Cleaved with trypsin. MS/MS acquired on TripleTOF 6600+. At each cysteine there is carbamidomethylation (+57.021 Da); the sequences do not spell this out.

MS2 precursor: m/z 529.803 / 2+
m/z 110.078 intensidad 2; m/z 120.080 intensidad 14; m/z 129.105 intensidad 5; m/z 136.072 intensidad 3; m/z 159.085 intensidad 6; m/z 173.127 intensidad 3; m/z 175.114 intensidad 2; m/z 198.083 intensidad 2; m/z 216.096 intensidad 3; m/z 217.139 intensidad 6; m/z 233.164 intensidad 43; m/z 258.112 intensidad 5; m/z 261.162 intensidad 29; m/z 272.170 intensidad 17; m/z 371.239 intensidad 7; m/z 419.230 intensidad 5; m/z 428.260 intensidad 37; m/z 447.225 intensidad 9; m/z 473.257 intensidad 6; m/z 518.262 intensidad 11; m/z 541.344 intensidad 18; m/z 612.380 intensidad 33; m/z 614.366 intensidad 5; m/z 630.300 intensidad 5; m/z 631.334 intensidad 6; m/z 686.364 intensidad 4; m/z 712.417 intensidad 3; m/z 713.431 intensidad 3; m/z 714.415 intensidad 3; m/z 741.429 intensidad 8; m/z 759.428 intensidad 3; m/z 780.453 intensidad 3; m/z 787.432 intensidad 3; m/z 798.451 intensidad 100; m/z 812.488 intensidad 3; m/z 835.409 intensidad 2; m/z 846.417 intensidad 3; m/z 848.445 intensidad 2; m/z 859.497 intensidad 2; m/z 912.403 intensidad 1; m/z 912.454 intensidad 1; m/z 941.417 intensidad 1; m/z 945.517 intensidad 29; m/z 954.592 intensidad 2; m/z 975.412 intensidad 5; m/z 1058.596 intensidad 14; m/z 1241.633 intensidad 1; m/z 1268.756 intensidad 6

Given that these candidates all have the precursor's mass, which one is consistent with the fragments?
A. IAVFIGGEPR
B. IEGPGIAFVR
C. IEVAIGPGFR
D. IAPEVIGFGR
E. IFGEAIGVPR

E

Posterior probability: 99%
Labelled peaks: y2 = 272.170; y3 = 371.239; y4 = 428.260; y5 = 541.344; y6 = 612.380; y7 = 741.429; y8 = 798.451; y9 = 945.517; y9²⁺ = 473.257; b2 = 261.162; b4 = 447.225; b5 = 518.262; b6 = 631.334; b8 = 787.432; a2 = 233.164; a4 = 419.230; precursor = 1058.596; imm(F) = 120.080